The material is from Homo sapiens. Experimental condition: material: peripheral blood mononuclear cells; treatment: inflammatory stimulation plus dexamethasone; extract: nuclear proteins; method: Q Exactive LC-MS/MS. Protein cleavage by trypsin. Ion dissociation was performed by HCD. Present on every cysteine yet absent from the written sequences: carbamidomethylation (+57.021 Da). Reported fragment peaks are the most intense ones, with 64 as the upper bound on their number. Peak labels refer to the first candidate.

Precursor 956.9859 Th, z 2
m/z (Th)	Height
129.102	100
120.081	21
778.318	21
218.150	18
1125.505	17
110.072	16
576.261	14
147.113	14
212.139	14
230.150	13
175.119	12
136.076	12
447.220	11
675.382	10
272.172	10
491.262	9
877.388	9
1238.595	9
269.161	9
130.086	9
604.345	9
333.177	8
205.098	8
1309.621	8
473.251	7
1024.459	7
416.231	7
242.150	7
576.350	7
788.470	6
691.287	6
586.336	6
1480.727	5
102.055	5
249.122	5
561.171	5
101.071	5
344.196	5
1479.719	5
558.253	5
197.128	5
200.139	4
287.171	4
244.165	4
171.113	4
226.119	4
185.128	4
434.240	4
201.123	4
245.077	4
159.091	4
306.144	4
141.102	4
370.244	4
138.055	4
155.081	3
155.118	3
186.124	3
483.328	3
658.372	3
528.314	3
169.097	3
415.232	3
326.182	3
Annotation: 147.113 -> y1, 218.150 -> y2, 333.177 -> y3, 447.220 -> y4, 576.261 -> y5, 691.287 -> y6, 778.318 -> y7, 877.388 -> y8, 1024.459 -> y9, 1125.505 -> y10, 1238.595 -> y11, 1309.621 -> y12, 1479.719 -> y14, 205.098 -> b2, 306.144 -> b3, 434.240 -> b4, 491.262 -> b5, 604.345 -> b6, 675.382 -> b7, 788.470 -> b8, 129.102 -> y1-H2O, 130.086 -> y1-NH3, 200.139 -> y2-H2O, 201.123 -> y2-NH3, 558.253 -> y5-H2O, 416.231 -> b4-H2O, 473.251 -> b5-H2O, 586.336 -> b6-H2O, 576.350 -> a6, 171.113 -> int. GL, 185.128 -> int. LA, 186.124 -> int. KG, 212.139 -> int. TK-H2O, 230.150 -> int. TK, 242.150 -> int. GLA, 245.077 -> int. DE, 249.122 -> int. TF, 269.161 -> int. GTK-H2O, 287.171 -> int. GTK, 370.244 -> int. KGLA, 102.055 -> immonium E, 120.081 -> immonium F, 1480.727 -> y14 iso1
Peptide: FGTKGLAITFVSDENDAK
Confidence: 0.99
Close rivals: none
Calculated mass: 1911.9578 Da; Error: -0.3 ppm; Bonds covered: 16 of 17; Neutral mass: 1911.957 Da